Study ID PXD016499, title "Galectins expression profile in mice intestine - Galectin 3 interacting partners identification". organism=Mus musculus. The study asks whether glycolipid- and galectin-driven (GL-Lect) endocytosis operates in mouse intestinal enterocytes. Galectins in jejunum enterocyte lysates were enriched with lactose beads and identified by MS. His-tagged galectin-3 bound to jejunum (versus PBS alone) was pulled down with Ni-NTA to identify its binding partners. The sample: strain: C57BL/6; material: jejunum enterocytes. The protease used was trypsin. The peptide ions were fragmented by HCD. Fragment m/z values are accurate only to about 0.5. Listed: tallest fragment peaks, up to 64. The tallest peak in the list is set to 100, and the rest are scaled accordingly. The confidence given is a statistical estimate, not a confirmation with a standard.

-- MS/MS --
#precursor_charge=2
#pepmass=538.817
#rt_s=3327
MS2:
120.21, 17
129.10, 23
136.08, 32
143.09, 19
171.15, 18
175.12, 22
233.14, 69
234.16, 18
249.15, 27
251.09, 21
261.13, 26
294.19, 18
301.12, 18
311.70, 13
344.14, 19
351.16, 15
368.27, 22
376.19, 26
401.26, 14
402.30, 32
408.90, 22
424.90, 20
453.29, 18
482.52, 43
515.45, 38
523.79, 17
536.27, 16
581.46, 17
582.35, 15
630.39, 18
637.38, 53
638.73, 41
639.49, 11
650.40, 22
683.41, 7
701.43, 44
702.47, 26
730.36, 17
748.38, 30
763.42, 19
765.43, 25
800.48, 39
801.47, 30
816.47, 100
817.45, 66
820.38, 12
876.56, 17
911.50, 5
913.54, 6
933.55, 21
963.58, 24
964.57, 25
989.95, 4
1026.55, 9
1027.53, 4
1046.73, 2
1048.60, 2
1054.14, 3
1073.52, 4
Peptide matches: {"LFDWIVKR": 0.99}
PTMs: none; Cleavages seen: 6 of 7; Protein: Unconventional myosin-Ia (Myo1a, O88329); Protein positions: 353-360; Residues whose order the peaks leave open: V6-K7
Explained peaks: 120.21: imm. F, 175.12: y1, 233.14: a2, 261.13: b2, 351.16: y5++, 376.19: b3, 402.30: y3, 408.90: y6++, 482.52: y7++, 515.45: y4, 683.41: y5-H2O, 701.43: y5, 702.47: y5 isotope, 816.47: y6, 817.45: y6 isotope, 963.58: y7